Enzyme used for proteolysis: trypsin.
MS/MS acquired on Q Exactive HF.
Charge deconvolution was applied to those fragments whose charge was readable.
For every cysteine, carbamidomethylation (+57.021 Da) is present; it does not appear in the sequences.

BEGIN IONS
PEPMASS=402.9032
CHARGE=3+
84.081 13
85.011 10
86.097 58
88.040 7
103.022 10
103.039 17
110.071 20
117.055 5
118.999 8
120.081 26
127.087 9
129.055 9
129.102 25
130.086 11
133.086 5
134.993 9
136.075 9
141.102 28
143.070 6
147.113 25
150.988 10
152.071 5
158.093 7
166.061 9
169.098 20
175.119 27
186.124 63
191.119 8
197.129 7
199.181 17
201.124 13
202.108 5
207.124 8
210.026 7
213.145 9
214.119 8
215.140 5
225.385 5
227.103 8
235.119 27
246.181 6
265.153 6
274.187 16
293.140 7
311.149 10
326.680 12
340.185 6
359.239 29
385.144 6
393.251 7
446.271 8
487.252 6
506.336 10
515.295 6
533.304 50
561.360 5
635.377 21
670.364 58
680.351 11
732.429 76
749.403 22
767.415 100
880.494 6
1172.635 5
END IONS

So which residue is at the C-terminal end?
The residue is arginine (R).

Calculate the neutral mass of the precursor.
(m/z − 1.00728) × 3 = 1205.688 Da.

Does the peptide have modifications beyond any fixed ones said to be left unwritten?
No, nothing to report.

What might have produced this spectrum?
NVLLPHSTGLR
Confidence in the match: 99%
Could also be: none found

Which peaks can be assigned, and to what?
[(86.097, "immonium L/I"), (110.071, "immonium H"), (158.093, "y1-17"), (175.119, "y1"), (186.124, "a2"), (207.124, "internal PH-28"), (214.119, "b2"), (235.119, "internal PH"), (326.680, "y6-18(2+)"), (446.271, "y4"), (515.295, "y5-18"), (533.304, "y5"), (670.364, "y6"), (749.403, "y7-18"), (767.415, "y7"), (880.494, "y8")]

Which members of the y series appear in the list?
y1, y4, y5, y6, y7 and y8.

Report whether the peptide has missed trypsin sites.
None.